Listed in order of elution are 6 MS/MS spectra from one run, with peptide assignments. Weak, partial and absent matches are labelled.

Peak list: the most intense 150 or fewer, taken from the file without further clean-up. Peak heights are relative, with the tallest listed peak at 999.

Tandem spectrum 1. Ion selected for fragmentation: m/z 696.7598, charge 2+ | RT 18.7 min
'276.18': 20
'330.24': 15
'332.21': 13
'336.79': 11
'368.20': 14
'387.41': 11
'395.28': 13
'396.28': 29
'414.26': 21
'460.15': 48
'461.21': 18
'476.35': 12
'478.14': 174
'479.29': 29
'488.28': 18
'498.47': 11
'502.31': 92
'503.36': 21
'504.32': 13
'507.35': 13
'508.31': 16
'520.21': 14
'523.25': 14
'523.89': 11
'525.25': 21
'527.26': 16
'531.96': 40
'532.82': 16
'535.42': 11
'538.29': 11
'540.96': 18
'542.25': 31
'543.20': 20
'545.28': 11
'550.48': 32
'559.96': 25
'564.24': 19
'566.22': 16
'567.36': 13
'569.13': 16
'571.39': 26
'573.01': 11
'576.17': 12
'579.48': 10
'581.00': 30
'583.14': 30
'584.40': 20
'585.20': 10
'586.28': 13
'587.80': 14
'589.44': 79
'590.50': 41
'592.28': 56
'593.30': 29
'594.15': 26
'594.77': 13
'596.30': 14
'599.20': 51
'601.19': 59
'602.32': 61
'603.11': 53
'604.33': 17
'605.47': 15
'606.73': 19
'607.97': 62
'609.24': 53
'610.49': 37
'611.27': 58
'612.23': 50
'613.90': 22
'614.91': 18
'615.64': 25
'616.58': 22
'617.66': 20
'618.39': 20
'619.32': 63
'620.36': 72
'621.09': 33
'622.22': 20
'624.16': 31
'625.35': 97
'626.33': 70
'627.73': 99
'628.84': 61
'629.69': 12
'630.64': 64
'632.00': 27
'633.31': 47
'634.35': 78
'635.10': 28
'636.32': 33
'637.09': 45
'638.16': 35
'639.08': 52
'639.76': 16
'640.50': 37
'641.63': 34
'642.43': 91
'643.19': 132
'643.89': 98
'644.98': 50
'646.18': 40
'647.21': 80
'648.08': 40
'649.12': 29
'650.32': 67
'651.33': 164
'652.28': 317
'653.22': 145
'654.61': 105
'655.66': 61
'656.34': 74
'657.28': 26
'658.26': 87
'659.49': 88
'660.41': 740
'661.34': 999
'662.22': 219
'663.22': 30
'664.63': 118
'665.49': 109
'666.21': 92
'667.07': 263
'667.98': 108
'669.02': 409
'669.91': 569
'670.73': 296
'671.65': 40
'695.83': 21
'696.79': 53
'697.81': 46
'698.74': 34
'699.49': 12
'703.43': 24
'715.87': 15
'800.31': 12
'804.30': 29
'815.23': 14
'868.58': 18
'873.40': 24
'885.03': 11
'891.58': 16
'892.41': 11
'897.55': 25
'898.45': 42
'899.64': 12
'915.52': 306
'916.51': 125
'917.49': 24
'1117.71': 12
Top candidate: YS(ph)M(ox)PDNSPETR, 0.85
Bond coverage: 4 of 10; Source protein: Tensin-1 (TNS1, Q9HBL0)
Ion assignments: y4+ = 502.31, y6+ = 703.43, y8+ = 915.52, b3+ = 478.14, b6+ = 804.30, y5-H2O+ = 571.39, y8-NH3+ = 898.45, b3-H2O+ = 460.15, b5-H3PO4+ = 592.28, b3-H2O+ 13C = 461.21, b3+ 13C = 479.29, y4+ 13C = 503.36, b5-H3PO4+ 13C = 593.30, y8-NH3+ 13C = 899.64, y8+ 13C = 916.51

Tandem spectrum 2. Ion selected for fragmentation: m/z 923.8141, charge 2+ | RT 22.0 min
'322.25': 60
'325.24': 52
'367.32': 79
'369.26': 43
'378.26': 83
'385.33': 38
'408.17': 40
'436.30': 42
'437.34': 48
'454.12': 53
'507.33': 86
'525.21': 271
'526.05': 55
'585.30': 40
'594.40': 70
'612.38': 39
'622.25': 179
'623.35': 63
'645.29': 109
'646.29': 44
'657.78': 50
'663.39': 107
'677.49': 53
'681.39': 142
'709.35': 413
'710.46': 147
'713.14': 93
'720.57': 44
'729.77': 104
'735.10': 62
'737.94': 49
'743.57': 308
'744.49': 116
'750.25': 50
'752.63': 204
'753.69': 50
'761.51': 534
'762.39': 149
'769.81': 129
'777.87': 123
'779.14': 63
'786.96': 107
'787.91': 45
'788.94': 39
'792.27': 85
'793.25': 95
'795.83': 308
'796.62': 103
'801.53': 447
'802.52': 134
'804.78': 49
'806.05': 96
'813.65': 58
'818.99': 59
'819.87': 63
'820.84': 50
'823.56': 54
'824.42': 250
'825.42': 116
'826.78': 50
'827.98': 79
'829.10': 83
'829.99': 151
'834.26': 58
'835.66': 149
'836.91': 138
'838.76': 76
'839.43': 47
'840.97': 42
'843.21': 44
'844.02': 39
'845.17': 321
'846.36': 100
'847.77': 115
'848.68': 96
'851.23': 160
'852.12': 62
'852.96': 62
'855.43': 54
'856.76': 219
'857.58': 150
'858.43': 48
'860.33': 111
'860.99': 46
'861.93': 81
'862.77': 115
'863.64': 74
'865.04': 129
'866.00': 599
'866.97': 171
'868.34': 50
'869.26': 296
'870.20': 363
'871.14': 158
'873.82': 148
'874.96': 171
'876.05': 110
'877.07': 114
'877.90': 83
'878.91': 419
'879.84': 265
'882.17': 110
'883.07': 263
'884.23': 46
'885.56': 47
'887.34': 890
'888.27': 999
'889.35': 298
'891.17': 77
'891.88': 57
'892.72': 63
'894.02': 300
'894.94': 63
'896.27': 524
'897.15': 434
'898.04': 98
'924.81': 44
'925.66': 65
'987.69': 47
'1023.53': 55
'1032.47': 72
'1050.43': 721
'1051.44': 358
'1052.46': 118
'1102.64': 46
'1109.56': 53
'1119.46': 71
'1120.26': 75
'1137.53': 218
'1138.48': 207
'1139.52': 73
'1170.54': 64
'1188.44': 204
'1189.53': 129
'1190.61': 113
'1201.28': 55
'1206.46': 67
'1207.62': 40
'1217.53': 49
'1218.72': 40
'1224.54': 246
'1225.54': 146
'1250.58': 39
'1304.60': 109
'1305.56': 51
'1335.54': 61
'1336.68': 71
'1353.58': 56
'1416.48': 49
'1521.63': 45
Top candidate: ASS(ph)PAESSPEDSGY(ph)M(ox)R, 0.85; or ASSPAES(ph)SPEDSGY(ph)M(ox)R, 0.05
Same sequence; the site is what is uncertain.
Bond coverage: 12 of 15; Source protein: Insulin receptor substrate 2 (IRS2, Q9Y4H2)
Ion assignments (top candidate): y2+ = 322.25, y4+ = 622.25, y5+ = 709.35, y6+ = 824.42, y8+ = 1050.43, y9+ = 1137.53, y10+ = 1224.54, y11+ = 1353.58, y12++ = 713.14, y13+ = 1521.63, y13++ = 761.51, y14++ = 845.17, y15++ = 888.27, b6+ = 623.35, b10+ = 1023.53, y8-H2O+ = 1032.47, y9-H2O+ = 1119.46, y10-H2O+ = 1206.46, y11-H2O+ = 1335.54, y14-H3PO4++ = 795.83, b4-H3PO4+ = 325.24, b7-H3PO4+ = 612.38, precursor-H3PO4++ = 874.96, y6+ 13C = 825.42, y8+ 13C = 1051.44, y10-H2O+ 13C = 1207.62

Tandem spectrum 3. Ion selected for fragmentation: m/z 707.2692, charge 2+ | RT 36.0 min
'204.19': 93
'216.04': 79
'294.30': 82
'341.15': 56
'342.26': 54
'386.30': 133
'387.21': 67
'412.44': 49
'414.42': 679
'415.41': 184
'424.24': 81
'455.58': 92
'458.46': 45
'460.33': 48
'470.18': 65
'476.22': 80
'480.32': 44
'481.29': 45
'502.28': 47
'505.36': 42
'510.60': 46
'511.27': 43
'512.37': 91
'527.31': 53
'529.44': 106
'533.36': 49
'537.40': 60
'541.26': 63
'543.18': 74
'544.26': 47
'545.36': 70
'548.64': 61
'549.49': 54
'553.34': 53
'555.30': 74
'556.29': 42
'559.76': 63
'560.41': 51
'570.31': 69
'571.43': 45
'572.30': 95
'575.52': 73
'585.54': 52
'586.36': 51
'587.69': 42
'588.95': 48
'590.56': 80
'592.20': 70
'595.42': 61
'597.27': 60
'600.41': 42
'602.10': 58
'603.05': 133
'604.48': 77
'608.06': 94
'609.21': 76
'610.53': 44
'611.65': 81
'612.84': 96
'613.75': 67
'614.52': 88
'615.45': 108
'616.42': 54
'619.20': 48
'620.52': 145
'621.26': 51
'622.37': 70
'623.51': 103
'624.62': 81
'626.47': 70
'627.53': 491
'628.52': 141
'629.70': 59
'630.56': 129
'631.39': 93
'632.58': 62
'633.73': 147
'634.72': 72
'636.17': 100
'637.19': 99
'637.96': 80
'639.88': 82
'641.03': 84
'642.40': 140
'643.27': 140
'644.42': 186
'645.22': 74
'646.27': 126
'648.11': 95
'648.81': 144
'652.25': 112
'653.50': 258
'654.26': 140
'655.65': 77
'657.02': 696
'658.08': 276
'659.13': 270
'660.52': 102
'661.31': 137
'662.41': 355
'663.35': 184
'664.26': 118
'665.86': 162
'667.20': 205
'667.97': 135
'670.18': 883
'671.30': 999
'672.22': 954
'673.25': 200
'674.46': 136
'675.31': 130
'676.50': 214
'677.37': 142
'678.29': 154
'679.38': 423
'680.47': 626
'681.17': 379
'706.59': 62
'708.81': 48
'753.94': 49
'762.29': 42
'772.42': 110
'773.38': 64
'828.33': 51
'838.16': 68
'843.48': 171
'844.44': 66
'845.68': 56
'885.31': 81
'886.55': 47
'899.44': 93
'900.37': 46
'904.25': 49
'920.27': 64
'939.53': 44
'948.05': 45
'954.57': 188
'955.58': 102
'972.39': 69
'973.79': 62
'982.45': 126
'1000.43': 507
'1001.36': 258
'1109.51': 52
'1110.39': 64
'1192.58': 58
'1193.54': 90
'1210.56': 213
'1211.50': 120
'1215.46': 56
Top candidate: TPY(ph)EAY(ph)DPIGK, 0.90; or T(ph)PYEAY(ph)DPIGK, 0.05
Same sequence; the site is what is uncertain.
Bond coverage: 7 of 10; Source protein: Kin of IRRE-like protein 1 (KIRREL1, Q96J84)
Ion assignments (top candidate): y2+ = 204.19, y4+ = 414.42, y5+ = 529.44, y6+ = 772.42, y7+ = 843.48, y9+ = 1215.46, y10++ = 657.02, b5+ = 642.40, b6+ = 885.31, b7+ = 1000.43, b9+ = 1210.56, y5-NH3+ = 512.37, b3-H2O+ = 424.24, b4-H2O+ = 553.34, b7-H2O+ = 982.45, b9-H2O+ = 1192.58, y4+ 13C = 415.41, y6+ 13C = 773.38, y7+ 13C = 844.44, b7+ 13C = 1001.36, b9+ 13C = 1211.50

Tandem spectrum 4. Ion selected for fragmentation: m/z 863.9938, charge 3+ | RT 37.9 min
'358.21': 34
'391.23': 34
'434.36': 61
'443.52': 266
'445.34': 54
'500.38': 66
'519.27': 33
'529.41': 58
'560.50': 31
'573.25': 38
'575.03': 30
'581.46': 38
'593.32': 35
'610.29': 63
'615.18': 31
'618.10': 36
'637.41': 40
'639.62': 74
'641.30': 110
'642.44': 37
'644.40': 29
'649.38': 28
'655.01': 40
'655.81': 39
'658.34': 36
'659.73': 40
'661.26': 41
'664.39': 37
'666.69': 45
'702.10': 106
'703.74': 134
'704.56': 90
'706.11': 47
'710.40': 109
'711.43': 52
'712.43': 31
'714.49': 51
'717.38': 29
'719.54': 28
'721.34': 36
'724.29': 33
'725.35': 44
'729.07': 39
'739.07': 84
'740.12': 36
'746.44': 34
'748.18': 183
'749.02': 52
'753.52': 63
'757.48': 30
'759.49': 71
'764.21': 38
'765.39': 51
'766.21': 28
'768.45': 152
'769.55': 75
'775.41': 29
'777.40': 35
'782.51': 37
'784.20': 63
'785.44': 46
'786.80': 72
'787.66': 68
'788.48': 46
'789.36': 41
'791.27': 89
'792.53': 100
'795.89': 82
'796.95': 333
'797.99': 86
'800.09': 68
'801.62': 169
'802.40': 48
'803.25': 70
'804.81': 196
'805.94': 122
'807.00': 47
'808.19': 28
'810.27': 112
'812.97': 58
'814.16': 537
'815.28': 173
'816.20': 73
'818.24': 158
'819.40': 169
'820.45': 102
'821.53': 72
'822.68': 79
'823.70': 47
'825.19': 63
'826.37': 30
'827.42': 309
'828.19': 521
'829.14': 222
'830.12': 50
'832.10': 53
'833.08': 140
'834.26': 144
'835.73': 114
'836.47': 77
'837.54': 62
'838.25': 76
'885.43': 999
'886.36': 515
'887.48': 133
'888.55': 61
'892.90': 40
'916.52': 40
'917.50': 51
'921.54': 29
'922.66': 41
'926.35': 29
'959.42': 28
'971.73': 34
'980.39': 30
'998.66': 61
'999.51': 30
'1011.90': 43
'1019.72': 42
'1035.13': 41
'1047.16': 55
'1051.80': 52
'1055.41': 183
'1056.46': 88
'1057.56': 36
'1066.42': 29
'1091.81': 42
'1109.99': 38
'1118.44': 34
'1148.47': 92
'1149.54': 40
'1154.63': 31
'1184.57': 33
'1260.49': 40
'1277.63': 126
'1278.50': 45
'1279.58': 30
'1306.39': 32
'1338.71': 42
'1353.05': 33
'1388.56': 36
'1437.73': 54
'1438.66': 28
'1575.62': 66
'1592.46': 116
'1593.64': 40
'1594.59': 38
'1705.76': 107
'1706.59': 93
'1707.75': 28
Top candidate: QASASY(ph)DSEEEEEGLPM(ox)SYDEK, 0.55; or QASAS(ph)YDSEEEEEGLPM(ox)SYDEK, 0.15; or QAS(ph)ASYDSEEEEEGLPM(ox)SYDEK, 0.15; or QASASYDS(ph)EEEEEGLPM(ox)SYDEK, 0.05
Same sequence; the site is what is uncertain.
Source protein: Bromodomain-containing protein 3 (BRD3, Q15059)
Ion assignments (top candidate): y3+ = 391.23, y5+ = 641.30, y7+ = 885.43, y7++ = 443.52, y9+ = 1055.41, y10+ = 1184.57, b4+ = 358.21, b5+ = 445.34, b7+ = 803.25, b10+ = 1148.47, b11+ = 1277.63, b12++ = 703.74, b13++ = 768.45, b14+ = 1592.46, b14++ = 796.95, b15+ = 1705.76, y5+ 13C = 642.44, y7+ 13C = 886.36, y9+ 13C = 1056.46, b10+ 13C = 1149.54, b11+ 13C = 1278.50, b14+ 13C = 1593.64, b15+ 13C = 1706.59

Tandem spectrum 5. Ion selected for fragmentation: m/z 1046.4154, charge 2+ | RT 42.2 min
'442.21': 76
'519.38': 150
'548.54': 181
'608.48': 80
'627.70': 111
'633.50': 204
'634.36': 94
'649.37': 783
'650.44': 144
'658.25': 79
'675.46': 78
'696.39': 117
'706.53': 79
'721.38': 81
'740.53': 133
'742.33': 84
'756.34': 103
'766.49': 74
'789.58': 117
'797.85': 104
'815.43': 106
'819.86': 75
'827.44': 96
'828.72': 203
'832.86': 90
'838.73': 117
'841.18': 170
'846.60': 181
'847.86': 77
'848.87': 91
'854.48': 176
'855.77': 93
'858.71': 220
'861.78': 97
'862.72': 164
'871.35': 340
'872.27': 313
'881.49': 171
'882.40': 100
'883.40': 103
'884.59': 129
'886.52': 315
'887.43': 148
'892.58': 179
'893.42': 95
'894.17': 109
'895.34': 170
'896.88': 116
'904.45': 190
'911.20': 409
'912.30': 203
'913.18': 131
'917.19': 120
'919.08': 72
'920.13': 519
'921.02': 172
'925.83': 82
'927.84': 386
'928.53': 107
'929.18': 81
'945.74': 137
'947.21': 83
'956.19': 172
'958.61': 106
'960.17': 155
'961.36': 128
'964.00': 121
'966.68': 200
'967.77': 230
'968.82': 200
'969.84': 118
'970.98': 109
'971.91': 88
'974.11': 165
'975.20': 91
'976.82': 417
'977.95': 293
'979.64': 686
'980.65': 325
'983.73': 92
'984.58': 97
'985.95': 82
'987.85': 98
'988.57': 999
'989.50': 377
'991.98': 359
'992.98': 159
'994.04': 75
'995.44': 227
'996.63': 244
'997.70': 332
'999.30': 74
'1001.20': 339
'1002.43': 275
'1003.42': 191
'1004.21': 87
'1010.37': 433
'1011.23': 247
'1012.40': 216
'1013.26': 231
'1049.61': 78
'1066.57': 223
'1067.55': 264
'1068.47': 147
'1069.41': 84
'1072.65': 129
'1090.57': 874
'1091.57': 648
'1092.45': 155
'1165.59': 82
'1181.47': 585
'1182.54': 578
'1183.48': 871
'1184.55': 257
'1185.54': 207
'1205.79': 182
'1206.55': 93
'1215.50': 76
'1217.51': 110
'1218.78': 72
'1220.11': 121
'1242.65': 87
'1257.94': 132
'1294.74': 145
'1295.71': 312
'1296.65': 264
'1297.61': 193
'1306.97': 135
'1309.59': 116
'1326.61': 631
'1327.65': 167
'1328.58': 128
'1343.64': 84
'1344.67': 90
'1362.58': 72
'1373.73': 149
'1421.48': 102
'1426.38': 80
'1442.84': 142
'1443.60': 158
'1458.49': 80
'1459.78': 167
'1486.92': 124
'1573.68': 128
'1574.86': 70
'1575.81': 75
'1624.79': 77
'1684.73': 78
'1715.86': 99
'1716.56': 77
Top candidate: FLEENS(ph)SDPTY(ph)TSSLGGK, 0.60; or FLEENSS(ph)DPTY(ph)TSSLGGK, 0.25
Same sequence; the site is what is uncertain.
Source protein: Ephrin type-B receptor 4 (EPHB4, P54760)
Ion assignments (top candidate): y6+ = 548.54, y7+ = 649.37, y8+ = 892.58, y10+ = 1090.57, y13+ = 1459.78, y14+ = 1573.68, b4+ = 519.38, b5+ = 633.50, b11+ = 1443.60, y15-H2O+ = 1684.73, b8-H3PO4+ = 904.45, b11-NH3+ = 1426.38, precursor-H3PO4++ = 997.70, b5+ 13C = 634.36, y7+ 13C = 650.44, y8+ 13C = 893.42, y10+ 13C = 1091.57, y14+ 13C = 1574.86

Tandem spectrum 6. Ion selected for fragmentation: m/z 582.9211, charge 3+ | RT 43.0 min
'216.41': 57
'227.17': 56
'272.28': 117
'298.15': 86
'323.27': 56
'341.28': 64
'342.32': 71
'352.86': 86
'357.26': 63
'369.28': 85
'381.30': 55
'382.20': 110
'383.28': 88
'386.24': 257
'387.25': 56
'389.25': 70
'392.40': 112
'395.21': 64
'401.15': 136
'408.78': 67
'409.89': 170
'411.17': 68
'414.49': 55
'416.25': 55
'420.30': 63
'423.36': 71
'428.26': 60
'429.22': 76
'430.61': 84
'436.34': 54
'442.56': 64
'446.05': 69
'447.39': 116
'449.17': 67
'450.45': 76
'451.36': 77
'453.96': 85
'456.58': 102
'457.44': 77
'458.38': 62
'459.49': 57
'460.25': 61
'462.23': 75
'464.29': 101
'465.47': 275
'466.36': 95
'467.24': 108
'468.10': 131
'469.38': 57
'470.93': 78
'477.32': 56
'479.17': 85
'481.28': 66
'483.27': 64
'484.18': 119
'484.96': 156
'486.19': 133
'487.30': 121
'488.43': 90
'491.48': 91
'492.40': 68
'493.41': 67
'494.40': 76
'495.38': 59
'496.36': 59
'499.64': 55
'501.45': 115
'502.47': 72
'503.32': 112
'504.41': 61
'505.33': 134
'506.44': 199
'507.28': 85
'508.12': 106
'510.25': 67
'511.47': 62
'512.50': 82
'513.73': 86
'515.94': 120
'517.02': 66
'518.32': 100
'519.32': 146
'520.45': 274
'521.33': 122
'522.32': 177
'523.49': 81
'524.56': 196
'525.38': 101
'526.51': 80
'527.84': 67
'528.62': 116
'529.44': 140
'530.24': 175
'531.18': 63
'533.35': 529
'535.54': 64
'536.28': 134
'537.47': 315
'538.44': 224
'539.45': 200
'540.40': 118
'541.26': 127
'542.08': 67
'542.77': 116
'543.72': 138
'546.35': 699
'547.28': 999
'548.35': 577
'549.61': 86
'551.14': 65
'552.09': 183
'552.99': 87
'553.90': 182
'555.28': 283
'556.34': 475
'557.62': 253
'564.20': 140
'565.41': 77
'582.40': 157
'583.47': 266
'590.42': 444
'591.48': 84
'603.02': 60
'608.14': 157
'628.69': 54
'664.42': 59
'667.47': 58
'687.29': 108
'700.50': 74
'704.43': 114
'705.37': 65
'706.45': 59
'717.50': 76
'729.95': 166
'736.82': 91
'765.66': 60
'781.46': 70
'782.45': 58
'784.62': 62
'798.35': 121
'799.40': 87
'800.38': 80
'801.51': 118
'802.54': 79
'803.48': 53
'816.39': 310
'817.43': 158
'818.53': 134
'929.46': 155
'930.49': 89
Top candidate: QETDY(ph)VLNNGFNPR, 0.95
Bond coverage: 8 of 13; Source protein: 1-phosphatidylinositol 4,5-bisphosphate phosphodiesterase delta-3 (PLCD3, Q8N3E9)
Ion assignments: y2+ = 272.28, y3+ = 386.24, y4+ = 533.35, y5+ = 590.42, y6+ = 704.43, y7++ = 409.89, y9++ = 515.94, b6+ = 816.39, b7+ = 929.46, b7++ = 465.47, b8++ = 522.32, b6-H2O+ = 798.35, y3+ 13C = 387.25, y5+ 13C = 591.48, y6+ 13C = 705.37, b6+ 13C = 817.43, b7+ 13C = 930.49

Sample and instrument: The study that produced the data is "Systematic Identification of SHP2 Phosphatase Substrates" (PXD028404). This sample is of Homo sapiens origin. The study identifies direct substrates of the tyrosine phosphatase SHP2 (PTPN11) by combining three phosphoproteomic experiments in SHP2-knockout HEK293 cells re-expressing wild-type or substrate-trapping (C459S/D425A) SHP2 after EGF stimulation. The experiments are pull-down of the trapping mutant complex, global phosphotyrosine profiling, and an in vitro dephosphorylation assay of vanadate-released trapped substrates. DOK1 pull-downs were used for validation. Recorded for this sample: strain: HEK293 SHP2 knockout; material: cells; genotype: SHP2 C459S/D425A substrate-trapping mutant; treatment: EGF; extract: global, PT66 phosphotyrosine antibody and PolyMAC enrichment. The protease used was trypsin. Fragmentation was carried out by CID, with LTQ Orbitrap Velos as the instrument. Fragment m/z values are accurate only to about 0.5.